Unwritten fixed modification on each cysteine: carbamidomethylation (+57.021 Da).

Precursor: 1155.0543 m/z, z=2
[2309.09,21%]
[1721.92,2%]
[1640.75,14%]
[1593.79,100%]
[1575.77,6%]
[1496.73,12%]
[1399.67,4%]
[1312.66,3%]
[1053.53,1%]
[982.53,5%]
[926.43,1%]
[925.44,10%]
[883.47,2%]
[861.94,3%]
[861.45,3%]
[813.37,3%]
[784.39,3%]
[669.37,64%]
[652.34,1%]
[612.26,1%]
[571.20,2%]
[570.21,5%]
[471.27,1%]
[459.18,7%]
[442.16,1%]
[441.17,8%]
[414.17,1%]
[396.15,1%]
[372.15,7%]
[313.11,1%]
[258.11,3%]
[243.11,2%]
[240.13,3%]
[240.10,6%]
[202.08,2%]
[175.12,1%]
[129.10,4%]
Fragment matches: 175.12 [y1], 202.08 [NS internal], 240.10 [b2-H2O], 240.13 [PAA internal], 243.11 [QN internal], 258.11 [b2], 372.15 [b3], 441.17 [b4-H2O], 442.16 [b4-NH3], 459.18 [b4], 471.27 [y5], 570.21 [b5-H2O], 571.20 [b5-NH3], 612.26 [PPSSQD internal], 652.34 [y7-NH3], 669.37 [y7], 784.39 [y8], 813.37 [b7], 861.45 [y17++], 883.47 [y9], 982.53 [y10], 1312.66 [y13], 1399.67 [y14], 1496.73 [y15], 1575.77 [y16-H2O], 1593.79 [y16], 1640.75 [b15], 2309.09 [precursor]
Assignment: (ac)-SQNSEKPPSSQDVVDPTGPAAR
Est. probability: 99%
Lower-ranked matches: n/a
Theoretical neutral mass: 2308.0931 Da
Mass error: +0.4 ppm
Intensity explained: 92%
Backbone bonds with an ion: 14 of 21
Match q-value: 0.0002
From protein: Cyclin-dependent kinase 10 (LOC113501891, A0A7E5WE59)
Position in protein: 2-23
Protein's organism: Trichoplusia ni

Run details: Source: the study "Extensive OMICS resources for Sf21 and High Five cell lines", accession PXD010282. The study's record names Spodoptera frugiperda and Trichoplusia ni. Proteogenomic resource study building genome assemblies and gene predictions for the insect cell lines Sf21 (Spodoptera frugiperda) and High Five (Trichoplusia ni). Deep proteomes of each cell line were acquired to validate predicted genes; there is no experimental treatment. The digest was prepared with trypsin. Processing: isotope clusters collapsed and converted to charge 1; other peaks left as measured.